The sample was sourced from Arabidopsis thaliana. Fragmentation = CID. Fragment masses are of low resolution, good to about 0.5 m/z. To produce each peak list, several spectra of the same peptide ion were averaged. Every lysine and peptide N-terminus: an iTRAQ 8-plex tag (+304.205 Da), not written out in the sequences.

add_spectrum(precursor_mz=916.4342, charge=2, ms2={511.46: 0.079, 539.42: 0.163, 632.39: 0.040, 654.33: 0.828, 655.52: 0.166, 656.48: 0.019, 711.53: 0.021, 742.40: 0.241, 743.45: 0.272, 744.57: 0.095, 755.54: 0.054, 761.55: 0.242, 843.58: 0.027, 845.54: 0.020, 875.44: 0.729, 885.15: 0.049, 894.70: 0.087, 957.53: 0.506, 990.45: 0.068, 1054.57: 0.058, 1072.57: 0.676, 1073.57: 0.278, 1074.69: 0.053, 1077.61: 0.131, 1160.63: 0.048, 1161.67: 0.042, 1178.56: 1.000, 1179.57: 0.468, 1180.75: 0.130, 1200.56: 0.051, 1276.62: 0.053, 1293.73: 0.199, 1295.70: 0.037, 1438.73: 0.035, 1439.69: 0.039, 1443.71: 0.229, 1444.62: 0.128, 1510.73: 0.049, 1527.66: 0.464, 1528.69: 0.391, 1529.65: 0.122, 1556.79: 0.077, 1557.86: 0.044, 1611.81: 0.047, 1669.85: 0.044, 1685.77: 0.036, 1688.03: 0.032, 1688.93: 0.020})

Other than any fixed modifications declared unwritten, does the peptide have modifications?
No, none.

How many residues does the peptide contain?
The peptide has 13 residues.

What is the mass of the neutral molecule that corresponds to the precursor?
Take the m/z, subtract 1.00728, multiply what remains by 2, and you get 1830.854 Da.

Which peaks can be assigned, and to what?
mz,ion
632.39,y5
875.44,y7
990.45,y8
1077.61,y9
1178.56,y10
1293.73,y11
539.42,b2
654.33,b3
755.54,b4
957.53,b6
1072.57,b7
1200.56,b8
1443.71,b10
1556.79,b11
742.40,y6-H2O
743.45,y6-NH3
1160.63,y10-H2O
1276.62,y11-NH3
1438.73,y12-H2O
1439.69,y12-NH3
1054.57,b7-H2O
511.46,a2
655.52,b3 M+1
744.57,y6-NH3 M+1
1073.57,b7 M+1
1179.57,y10 M+1
1444.62,b10 M+1
1557.86,b11 M+1

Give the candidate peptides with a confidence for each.
AYDTSDDQQDITR
P(correct): 99%

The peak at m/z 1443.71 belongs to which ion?
m/z 1443.71 corresponds to b10, i.e. the first 10 residues (AYDTSDDQQD), charge 1+.